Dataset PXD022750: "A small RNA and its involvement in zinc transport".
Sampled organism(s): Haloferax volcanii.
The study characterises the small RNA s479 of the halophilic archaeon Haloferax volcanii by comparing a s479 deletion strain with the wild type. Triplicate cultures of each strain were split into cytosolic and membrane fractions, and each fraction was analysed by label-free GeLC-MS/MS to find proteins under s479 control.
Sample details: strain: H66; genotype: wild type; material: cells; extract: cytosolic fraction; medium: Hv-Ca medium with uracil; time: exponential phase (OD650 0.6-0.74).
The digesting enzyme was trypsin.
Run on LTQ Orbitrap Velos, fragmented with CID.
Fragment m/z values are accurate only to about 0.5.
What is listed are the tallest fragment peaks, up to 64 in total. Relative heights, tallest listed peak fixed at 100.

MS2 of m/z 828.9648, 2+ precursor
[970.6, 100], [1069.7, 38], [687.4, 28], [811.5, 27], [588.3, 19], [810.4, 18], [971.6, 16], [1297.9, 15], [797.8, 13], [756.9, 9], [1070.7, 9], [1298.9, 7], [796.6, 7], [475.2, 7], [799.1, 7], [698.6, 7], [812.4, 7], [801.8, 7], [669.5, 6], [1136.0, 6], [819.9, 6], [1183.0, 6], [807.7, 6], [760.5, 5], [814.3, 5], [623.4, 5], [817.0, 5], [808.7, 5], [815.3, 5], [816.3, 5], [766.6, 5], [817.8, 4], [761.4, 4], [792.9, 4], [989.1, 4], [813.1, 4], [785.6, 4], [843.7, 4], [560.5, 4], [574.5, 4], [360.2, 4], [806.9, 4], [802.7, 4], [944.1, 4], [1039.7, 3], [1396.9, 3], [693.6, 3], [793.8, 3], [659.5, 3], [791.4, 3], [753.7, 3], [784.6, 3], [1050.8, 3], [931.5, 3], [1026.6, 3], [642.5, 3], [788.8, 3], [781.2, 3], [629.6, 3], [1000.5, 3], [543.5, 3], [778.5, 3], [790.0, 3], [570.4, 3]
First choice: M[Oxidation]LVDIVPIGDISAAVK
P(correct): 0.99
Elemental formula: C74H129N17O23S
Calculated mass: 1655.9168 Da
Error: -1.1 ppm
Matched intensity: 51%
Bond coverage: 6 of 15
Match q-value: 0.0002
Protein match: Archaemetzincin (amzA, A0A6C0UPD5)
Location: 1-16
Species: Haloferax volcanii
Precursor neutral mass: 1655.915 Da
Peak annotations:
970.6 → y10
1069.7 → y11
687.4 → b6
588.3 → b5 or y6
971.6 → y10 iso1
1297.9 → y13
1070.7 → y11 iso1
1298.9 → y13 iso1
669.5 → b6-H2O
760.5 → y8
766.6 → b7-H2O
560.5 → a5
360.2 → b3
1396.9 → y14
659.5 → a6
784.6 → b7